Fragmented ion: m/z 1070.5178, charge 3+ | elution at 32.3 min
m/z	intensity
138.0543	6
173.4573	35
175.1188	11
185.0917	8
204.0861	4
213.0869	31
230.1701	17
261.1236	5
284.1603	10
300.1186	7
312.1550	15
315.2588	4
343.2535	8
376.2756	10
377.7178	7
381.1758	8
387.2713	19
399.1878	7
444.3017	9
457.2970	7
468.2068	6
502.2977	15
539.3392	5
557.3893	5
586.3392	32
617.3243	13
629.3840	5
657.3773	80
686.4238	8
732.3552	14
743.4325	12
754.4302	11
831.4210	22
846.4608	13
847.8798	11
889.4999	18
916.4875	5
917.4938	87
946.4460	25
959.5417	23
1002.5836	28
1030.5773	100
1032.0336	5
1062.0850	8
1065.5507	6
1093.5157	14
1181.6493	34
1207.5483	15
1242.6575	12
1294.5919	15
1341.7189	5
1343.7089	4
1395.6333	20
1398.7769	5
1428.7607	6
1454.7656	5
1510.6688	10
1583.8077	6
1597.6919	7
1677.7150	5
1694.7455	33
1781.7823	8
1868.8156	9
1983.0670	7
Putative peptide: [TMT6plex]-NLEAPYIPDVSSPSDTSNFDVDDDVLR
Confidence: secure, 98%
Calculated mass: 3208.5251 Da; Explained intensity: 74%; Backbone bonds with an ion: 23 of 26; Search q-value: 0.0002; Protein match: Serine/threonine-protein kinase MRCK beta (CDC42BPB, Q9Y5S2); Location: 352-378; Organism: Homo sapiens; Observed mass: 3208.532 Da; Order not shown by the fragments: N1-L2, P8-D9, V25-L26
Fragment ions: 175.1188 [y1], 185.0917 [int(SP)], 213.0869 [int(PD)], 230.1701 [cleaved tag], 261.1236 [int(PY)], 300.1186 [int(PSD)], 312.1550 [int(PDV)], 387.2713 [y3], 399.1878 [int(PDVS)], 457.2970 [b2], 502.2977 [y4], 586.3392 [b3], 617.3243 [y5], 629.3840 [a4], 657.3773 [b4], 732.3552 [y6], 754.4302 [b5], 831.4210 [y7], 847.8798 [y15++], 889.4999 [a6], 917.4938 [b6], 946.4460 [y8], 1002.5836 [a7], 1030.5773 [b7], 1093.5157 [y9], 1207.5483 [y10], 1242.6575 [b9], 1294.5919 [y11], 1341.7189 [b10], 1395.6333 [y12], 1428.7607 [b11], 1510.6688 [y13], 1597.6919 [y14], 1677.7150 [y15-NH3], 1694.7455 [y15], 1781.7823 [y16], 1868.8156 [y17]

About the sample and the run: The sample was prepared from Homo sapiens. Sperm proteins digested with trypsin; label-free LC-MS/MS proteomics and analysis of lysine modifications (trimethyl, butyryl, propionyl, malonyl). Sample conditions: material: sperm from semen; clinical group: normal. The enzyme used for digestion was trypsin. These are HCD spectra acquired on Orbitrap Fusion.